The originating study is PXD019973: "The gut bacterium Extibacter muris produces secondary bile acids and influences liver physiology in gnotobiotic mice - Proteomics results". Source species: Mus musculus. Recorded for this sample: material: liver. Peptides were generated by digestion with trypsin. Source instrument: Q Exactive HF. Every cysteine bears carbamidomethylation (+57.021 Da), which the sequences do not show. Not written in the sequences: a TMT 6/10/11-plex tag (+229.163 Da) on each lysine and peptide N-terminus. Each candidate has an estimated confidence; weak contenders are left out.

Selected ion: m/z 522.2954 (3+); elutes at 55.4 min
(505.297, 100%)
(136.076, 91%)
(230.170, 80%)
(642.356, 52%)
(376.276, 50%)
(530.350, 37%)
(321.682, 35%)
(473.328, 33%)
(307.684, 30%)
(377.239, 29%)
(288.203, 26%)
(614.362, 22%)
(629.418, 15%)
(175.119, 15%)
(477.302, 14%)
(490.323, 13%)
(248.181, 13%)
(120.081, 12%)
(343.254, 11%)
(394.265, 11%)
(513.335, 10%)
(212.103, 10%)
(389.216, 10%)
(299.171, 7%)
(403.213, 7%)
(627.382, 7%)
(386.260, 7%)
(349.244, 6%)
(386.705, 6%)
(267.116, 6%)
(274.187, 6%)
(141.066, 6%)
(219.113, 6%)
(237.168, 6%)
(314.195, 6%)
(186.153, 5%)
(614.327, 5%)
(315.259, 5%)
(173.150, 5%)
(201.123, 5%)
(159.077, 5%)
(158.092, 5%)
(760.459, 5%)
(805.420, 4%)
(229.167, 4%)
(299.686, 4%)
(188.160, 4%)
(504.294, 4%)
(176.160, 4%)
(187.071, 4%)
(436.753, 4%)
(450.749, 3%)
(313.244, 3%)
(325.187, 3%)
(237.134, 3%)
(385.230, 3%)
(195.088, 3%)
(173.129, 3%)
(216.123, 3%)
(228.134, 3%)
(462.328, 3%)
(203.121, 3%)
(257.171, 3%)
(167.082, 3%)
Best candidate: FQHYMVGPK
Probability: 0.99
Modified residues: only the fixed ones
Molecular formula: C68[13C]8H115N15[15N]2O16S
Theoretical neutral mass: 1563.8637 Da
Intensity explained: 66%
Source protein: Indolethylamine N-methyltransferase (Inmt, P40936)
Species: Mus musculus
Order taken from the database: none
Matched peaks: 120.08 -> imm F, 136.08 -> imm Y, 230.17 -> whole tag, 237.17 -> y2++, 321.68 -> b3++, 349.24 -> a1, 376.28 -> y1, 377.24 -> b1, 403.21 -> b4++, 473.33 -> y2, 477.30 -> a2, 505.30 -> b2, 530.35 -> y3, 614.36 -> a3, 629.42 -> y4, 642.36 -> b3, 760.46 -> y5, 805.42 -> b4